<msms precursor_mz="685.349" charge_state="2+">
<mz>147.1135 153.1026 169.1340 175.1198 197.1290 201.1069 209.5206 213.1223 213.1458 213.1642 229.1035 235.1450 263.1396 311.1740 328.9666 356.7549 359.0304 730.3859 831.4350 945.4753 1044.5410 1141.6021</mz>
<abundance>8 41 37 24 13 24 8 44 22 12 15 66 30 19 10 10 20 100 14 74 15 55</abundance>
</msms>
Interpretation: PMPVNTPLGSNSR, 99%
Theoretical neutral mass: 1368.6820 Da; Bonds covered: 6 of 12; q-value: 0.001; Protein's organism: Homo sapiens; Precursor neutral mass: 1368.683 Da; Residues whose order the peaks leave open: P1-M2, P7-S12
What each peak is: internal-PV-CO (169.1340); y1 (175.1198); internal-PV (197.1290); a2 (201.1069); b2 (229.1035); internal-PVN (311.1740); y7 (730.3859); y8 (831.4350); y9 (945.4753); y10 (1044.5410); y11 (1141.6021)

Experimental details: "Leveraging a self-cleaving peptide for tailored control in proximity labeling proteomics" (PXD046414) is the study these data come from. Organism(s): Homo sapiens. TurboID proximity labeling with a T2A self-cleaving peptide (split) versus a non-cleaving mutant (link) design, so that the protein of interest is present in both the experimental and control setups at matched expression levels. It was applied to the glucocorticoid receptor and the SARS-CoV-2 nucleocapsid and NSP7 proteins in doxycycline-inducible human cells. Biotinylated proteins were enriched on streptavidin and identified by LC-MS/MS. Recorded for this sample: material: cells; extract: streptavidin pull-down of biotinylated proteins. Protease used: trypsin. Instrument for these spectra: Q Exactive HF. Fragments with a clear isotope pattern were recalculated as singly charged ions.